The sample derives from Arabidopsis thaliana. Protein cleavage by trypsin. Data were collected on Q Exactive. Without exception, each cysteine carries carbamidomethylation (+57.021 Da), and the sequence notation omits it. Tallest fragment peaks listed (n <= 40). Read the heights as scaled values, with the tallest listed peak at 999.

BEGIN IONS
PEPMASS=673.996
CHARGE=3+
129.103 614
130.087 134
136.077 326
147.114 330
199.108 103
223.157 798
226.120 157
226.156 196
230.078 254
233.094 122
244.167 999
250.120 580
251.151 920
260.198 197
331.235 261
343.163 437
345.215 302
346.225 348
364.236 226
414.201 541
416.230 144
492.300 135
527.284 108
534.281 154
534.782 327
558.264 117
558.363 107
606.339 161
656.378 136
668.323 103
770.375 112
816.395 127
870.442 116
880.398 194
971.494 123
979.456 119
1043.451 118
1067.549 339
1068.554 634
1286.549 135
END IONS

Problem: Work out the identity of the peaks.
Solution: y1 147.114, y2 244.167, y3 345.215, y7 880.398, y8 1043.451, y10 1286.549, b2 251.151, b3 364.236, b4 492.300, b5 606.339, y1-H2O 129.103, y1-NH3 130.087, y2-H2O 226.156, y7-CH4SO 816.395, y8-CH4SO 979.456, b3-H2O 346.225, b7-NH3^2 416.230, a2 223.157, precursor-NH3^3 668.323, TP internal 199.108, immonium Y 136.077

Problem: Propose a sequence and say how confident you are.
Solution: HLIQNKNEYCM(ox)EVTPK [0.99]

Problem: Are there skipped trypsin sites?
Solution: It contains 1, located after K6.

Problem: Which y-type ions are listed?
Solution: y1, y2, y3, y7, y8 and y10.